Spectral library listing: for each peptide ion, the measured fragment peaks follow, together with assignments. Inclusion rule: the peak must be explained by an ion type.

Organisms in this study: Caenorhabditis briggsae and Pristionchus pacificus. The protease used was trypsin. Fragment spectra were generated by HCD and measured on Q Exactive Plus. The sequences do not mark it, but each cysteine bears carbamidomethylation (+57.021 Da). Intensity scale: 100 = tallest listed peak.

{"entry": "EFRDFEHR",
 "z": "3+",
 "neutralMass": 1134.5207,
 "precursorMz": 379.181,
 "mz_values": [824.361,806.347,695.315,677.305,588.294,548.245,530.236,503.747,495.237,494.741,481.210,472.209,441.221,430.211,423.210,421.698,421.207,415.205,373.177,352.164,336.167,312.178,294.647,285.644,267.110,265.621,259.108,249.124,249.098,212.108,175.119,158.093,157.107,156.593,120.081,112.087,110.072,102.055,88.040,84.045],
 "intensity_values": [3,6,7,15,1,8,45,23,3,2,3,3,18,7,12,5,2,5,100,4,8,56,17,2,2,6,2,8,3,12,35,3,1,25,91,8,17,52,4,28],
 "ion": ["b6","b6-H2O","b5","b5-H2O","y4","b4","b4-H2O","y7²⁺","y7-NH3²⁺","y7-H2O²⁺","b7²⁺","b7-H2O²⁺","y3","y6²⁺","y3-H2O","y6-NH3²⁺","y6-H2O²⁺","b3-H2O","parent-H2O³⁺","y5²⁺","y7³⁺","y2","y4²⁺","y4-H2O²⁺","int(EH)","b4-H2O²⁺","b2-H2O","a2","int(EH-H2O)","y3-H2O²⁺","y1","y1-NH3","y1-H2O","y2²⁺","imm F","imm R-NH3","imm H","a1","imm D","imm E-H2O"]}
Conf.: 99%

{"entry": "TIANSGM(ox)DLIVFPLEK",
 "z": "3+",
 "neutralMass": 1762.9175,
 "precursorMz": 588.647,
 "mz_values": [1277.677,1073.621,1032.500,1014.494,958.600,919.420,902.400,891.424,845.514,806.335,789.311,788.322,742.337,732.430,691.308,673.299,633.362,615.353,544.275,527.249,526.265,486.293,468.282,433.177,407.124,400.219,389.239,358.204,344.197,340.186,330.144,320.092,317.183,286.176,276.156,273.120,263.070,258.146,247.145,245.127,229.117,227.175,219.150,215.139,213.160,211.144,202.082,201.124,199.181,187.144,186.088,185.165,183.150,147.113,130.086,129.102],
 "intensity_values": [2,7,3,3,5,12,9,2,57,52,8,5,2,93,3,2,60,6,3,4,2,96,3,2,10,5,4,3,3,13,2,3,2,4,14,3,4,8,6,3,2,2,7,36,5,6,2,6,3,100,5,8,3,4,2,2],
 "ion": ["y11","y9","b10","b10-H2O","y8","b9","b9-NH3","a9","y7","b8","b8-NH3","b8-H2O","b8-CH4SO","y6","b7","b7-H2O","y5","y5-H2O","b6","b6-NH3","b6-H2O","y4","y4-H2O","int(GM(ox)DL)","int(SGM(ox)D)","b4","y3","y6-NH3²⁺","int(VFP)","int(PLE)","int(ANSG)","int(GM(ox)D)","y5²⁺","b3","y2","int(ANS)","int(M(ox)D)","y2-H2O","int(VF)","int(FP)","int(DL)","int(LI)","int(VF-CO)","b2","int(IV)","int(PL)","int(NS)","int(DL-CO)","int(LI-CO)","a2","int(AN)","int(IV-CO)","int(PL-CO)","y1","y1-NH3","y1-H2O"]}
Conf.: 99%

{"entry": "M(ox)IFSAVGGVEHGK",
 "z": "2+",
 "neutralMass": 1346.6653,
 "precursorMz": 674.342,
 "mz_values": [1087.553,1069.534,940.486,853.453,782.416,683.347,665.335,642.341,637.341,626.327,569.305,566.264,548.254,544.281,538.270,495.228,477.218,470.745,470.237,431.229,408.195,390.187,344.198,341.193,261.127,235.108,233.132,207.113,204.134,197.128,147.113,129.102,120.081,110.072],
 "intensity_values": [54,2,41,20,25,43,10,16,2,9,2,4,8,9,2,4,4,2,5,3,33,2,5,13,44,2,100,2,9,4,3,5,10,4],
 "ion": ["y11","y11-H2O","y10","y9","y8","y7","b6","parent-CH4SO²⁺","a6","y6","y5","b5","b5-H2O","y11²⁺","a5","b4","b4-H2O","y10²⁺","y4","b4-CH4SO","b3","b3-H2O","b3-CH4SO","y3","b2","int(FS)","a2","int(FS-CO)","y2","b2-CH4SO","y1","y1-H2O","imm F","imm H"]}
Conf.: 99%

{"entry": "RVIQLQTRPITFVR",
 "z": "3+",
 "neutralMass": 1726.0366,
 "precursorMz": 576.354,
 "mz_values": [972.565,785.964,776.973,738.463,736.443,732.446,727.434,679.897,653.905,610.405,571.013,570.679,570.346,522.304,498.312,497.320,369.260,249.162,175.119,158.092,157.109,120.081],
 "intensity_values": [9,38,65,13,20,52,33,10,11,15,100,87,14,9,29,14,7,9,75,13,19,68],
 "ion": ["y8-NH3","y13²⁺","b13²⁺","b6","y12²⁺","y6","b12²⁺","y11²⁺","b11²⁺","b5","parent-NH3³⁺ iso1","parent-NH3³⁺","parent-H2O³⁺","y4","b8²⁺","b4","b3","b4²⁺","y1","y1-NH3","y1-H2O","imm F"]}
Conf.: 99%

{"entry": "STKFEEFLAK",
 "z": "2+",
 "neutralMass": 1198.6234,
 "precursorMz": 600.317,
 "mz_values": [1053.506,1011.545,883.460,869.402,736.383,607.335,591.309,506.280,478.302,464.252,317.182,299.172,218.150,201.124,200.138,189.086,161.092,147.113,130.086,129.102,120.081,102.056,86.097,84.081,84.045],
 "intensity_values": [6,7,26,9,12,9,14,36,7,9,54,15,21,8,6,12,13,44,15,100,36,9,100,28,12],
 "ion": ["b9","y8","y7","b7","y6","y5","parent-H2O²⁺","y8²⁺","y4","b4","b3","b3-H2O","y2","y2-NH3","y2-H2O","b2","a2","y1","y1-NH3","y1-H2O","imm F","imm E","imm L/I","imm K-NH3","imm E-H2O"]}
Conf.: 99%

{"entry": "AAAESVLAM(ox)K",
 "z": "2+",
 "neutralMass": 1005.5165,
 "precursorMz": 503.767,
 "mz_values": [935.486,864.450,800.454,793.415,775.399,729.415,664.371,600.369,577.343,513.341,478.270,459.239,432.728,423.722,414.272,397.208,388.208,371.229,365.187,343.162,315.166,301.188,294.148,288.118,272.124,270.108,217.082,214.118,213.159,201.087,189.087,185.164,173.092,147.113,143.082,130.086,129.103,115.087,102.056,86.097,84.081,72.082],
 "intensity_values": [4,37,11,24,6,8,48,12,11,3,21,2,4,8,4,3,3,2,20,6,6,3,10,3,4,3,4,32,2,29,3,4,16,6,100,2,6,58,3,5,3,5],
 "ion": ["y9","y8","y8-CH4SO","y7","y7-H2O","y7-CH4SO","y6","y6-CH4SO","y5","y5-CH4SO","y4","y9-H2O²⁺","y8²⁺","y8-H2O²⁺","y4-CH4SO","y7²⁺","y7-H2O²⁺","int(SVLA)","y3","b4","a4","y3-CH4SO","y2","int(AES)","int(AAE)","int(AES-H2O)","int(ES)","b3","int(VL)","int(AE)","int(ES-CO)","int(VL-CO)","int(AE-CO)","y1","b2","y1-NH3","y1-H2O","a2","imm E","imm L/I","imm K-NH3","imm V"]}
Conf.: 99%